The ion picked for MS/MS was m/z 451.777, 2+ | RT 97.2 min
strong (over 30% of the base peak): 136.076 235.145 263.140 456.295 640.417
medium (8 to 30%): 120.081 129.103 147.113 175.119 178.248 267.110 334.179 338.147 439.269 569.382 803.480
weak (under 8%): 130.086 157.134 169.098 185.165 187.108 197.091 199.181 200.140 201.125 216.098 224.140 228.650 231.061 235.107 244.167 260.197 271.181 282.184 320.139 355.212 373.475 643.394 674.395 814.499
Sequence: VYAIPAIR (high)
Formula: C43H71N11O10 | Monoisotopic mass: 901.5385 Da | Backbone bonds with an ion: 5 of 7 | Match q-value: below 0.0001 | Measured neutral mass: 901.539 Da
Assignments:
imm Y: 136.08
PA internal: 169.10
y1: 175.12
y4^2: 228.65
YA internal: 235.11
a2: 235.15
b2: 263.14
y2-NH3: 271.18
AIP internal: 282.18
b3: 334.18
y4-NH3: 439.27
y4: 456.30
y5: 569.38
y6: 640.42
y7: 803.48

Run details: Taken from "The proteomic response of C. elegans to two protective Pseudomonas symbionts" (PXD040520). The sample is from Caenorhabditis elegans. Proteolysis: trypsin. Instrument = Orbitrap Fusion Lumos; fragmentation = HCD.